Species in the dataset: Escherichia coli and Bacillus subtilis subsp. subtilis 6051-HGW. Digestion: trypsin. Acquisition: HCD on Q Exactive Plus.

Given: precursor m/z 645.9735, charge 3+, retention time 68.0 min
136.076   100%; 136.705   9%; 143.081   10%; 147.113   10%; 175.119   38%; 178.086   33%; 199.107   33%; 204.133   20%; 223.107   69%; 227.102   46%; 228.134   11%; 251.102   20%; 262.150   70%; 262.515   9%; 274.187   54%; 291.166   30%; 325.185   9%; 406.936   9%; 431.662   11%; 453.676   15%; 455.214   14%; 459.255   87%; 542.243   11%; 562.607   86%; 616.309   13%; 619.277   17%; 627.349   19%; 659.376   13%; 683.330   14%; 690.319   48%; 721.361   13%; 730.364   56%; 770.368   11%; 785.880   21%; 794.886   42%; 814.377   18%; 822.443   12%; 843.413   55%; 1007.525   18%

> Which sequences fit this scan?
YSPELDSHGQYSLPASGK (near certain)

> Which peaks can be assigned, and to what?
136.08: imm(Y); 147.11: y1; 199.11: int. PE-CO; 204.13: y2; 223.11: a2; 227.10: int. PE; 251.10: b2; 291.17: y3; 455.21: int. PELD; 459.26: y5; 542.24: int. PELDS; 562.61: y16+++; 616.31: y12++; 659.38: y7; 721.36: y14-H2O++; 730.36: y14++; 785.88: y15-H2O++; 794.89: y15++; 814.38: b15-H2O++; 822.44: y8; 843.41: y16++; 1007.53: y10